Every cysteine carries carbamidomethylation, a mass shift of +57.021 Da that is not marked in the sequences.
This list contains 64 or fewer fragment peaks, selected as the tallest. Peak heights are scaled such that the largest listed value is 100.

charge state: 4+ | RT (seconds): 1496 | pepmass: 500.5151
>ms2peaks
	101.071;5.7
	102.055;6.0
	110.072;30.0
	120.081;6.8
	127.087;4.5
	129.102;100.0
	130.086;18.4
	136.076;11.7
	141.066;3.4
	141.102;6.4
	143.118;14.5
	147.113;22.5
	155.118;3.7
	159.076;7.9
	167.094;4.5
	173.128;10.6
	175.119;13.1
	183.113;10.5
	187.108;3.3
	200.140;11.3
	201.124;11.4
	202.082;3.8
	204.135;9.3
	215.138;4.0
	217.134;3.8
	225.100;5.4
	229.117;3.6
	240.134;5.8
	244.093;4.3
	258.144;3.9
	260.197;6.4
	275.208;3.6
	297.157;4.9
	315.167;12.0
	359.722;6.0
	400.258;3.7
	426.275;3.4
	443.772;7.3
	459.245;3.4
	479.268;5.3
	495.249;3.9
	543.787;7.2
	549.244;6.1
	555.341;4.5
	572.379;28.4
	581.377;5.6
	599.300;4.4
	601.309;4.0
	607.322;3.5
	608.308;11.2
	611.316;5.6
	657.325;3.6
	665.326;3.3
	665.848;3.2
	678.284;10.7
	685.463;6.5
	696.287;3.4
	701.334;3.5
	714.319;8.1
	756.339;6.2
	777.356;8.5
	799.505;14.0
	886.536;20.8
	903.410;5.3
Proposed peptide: AKLDSHQDTGIDHHALLK [probable, 90%]
Modified residues: none; Calculated mass: 1998.0283 Da; Mass error: +1.5 ppm; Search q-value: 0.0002; Precursor neutral mass: 1998.031 Da; Stretches of unproven order: A1-K2, L3-S5, H6-D12, H14-L16
Labelled peaks: {"y1 +K": 147.11, "y2 +L": 260.20, "y5 +HAL": 581.38, "y6++ +H": 359.72, "b2 +AK": 200.14, "b5++ +LDS": 258.14, "y1-H2O": 129.10, "y1-NH3": 130.09, "y12-NH3++": 665.85, "b2-NH3": 183.11, "internal HHAL": 459.25, "imm(Q)": 101.07, "imm(H)": 110.07}

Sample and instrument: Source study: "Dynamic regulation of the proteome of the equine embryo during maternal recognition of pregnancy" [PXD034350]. This sample is of Equus caballus origin. Recorded for this sample: material: embryo (conceptus). The proteins underwent trypsin digestion. Fragmentation by HCD; spectra measured on Q Exactive HF.